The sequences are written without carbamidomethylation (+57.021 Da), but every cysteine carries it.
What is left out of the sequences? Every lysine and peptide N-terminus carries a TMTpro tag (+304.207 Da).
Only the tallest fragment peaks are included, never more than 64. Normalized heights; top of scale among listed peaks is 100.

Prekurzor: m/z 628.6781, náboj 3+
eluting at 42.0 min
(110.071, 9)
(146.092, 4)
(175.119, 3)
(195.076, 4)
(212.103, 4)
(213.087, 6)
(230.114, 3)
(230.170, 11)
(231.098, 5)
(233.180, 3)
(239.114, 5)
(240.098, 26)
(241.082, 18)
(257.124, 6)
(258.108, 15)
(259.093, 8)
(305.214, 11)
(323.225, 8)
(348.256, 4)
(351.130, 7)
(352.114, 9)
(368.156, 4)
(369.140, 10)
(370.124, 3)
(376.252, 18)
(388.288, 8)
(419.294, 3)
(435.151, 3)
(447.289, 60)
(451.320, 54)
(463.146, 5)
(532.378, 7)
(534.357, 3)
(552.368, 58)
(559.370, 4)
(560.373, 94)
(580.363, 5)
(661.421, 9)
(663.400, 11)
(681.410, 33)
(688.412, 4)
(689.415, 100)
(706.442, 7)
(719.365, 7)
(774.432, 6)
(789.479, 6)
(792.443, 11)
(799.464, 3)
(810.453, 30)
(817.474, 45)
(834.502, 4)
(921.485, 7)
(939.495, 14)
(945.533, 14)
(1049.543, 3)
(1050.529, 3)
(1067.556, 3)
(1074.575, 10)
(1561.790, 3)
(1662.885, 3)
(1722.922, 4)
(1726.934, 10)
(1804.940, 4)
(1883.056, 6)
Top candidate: AALEQQEEETK (prob. 0.99)
Formula: C68[13C]14H136N16[15N]4O29 | Error: -0.4 ppm | Explained intensity: 81% | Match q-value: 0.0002 | Protein's organism: Rattus norvegicus | Neutral mass: 1883.012 Da | Order not shown by the fragments: none
Interpreted peaks: 451.32: y1, 552.37: y2, 681.41: y3, 810.45: y4, 939.50: y5, 1067.56: y6, 376.25: b1, 447.29: b2, 560.37: b3, 689.42: b4, 817.47: b5, 945.53: b6, 1074.58: b7, 534.36: y2-H2O, 663.40: y3-H2O, 792.44: y4-H2O, 921.49: y5-H2O, 1049.54: y6-H2O, 1050.53: y6-NH3, 799.46: b5-H2O, 348.26: a1, 419.29: a2, 532.38: a3, 661.42: a4, 789.48: a5, 213.09: int(ET-H2O), 230.11: int(EQ-CO), 231.10: int(ET), 240.10: int(EQ-H2O), 241.08: int(EE-H2O), 257.12: int(QQ), 258.11: int(EQ), 259.09: int(EE), 305.21: tag ion

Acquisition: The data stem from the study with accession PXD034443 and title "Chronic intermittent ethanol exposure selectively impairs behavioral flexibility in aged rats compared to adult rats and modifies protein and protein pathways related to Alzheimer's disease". In terms of species, the sample is from Rattus norvegicus. Experimental condition: material: hippocampus; time: young adult (8 weeks old at start); tmt mix: ethanol gavage and water gavage rats; fraction: 13. Protease: trypsin. Analysis was carried out on Q Exactive HF.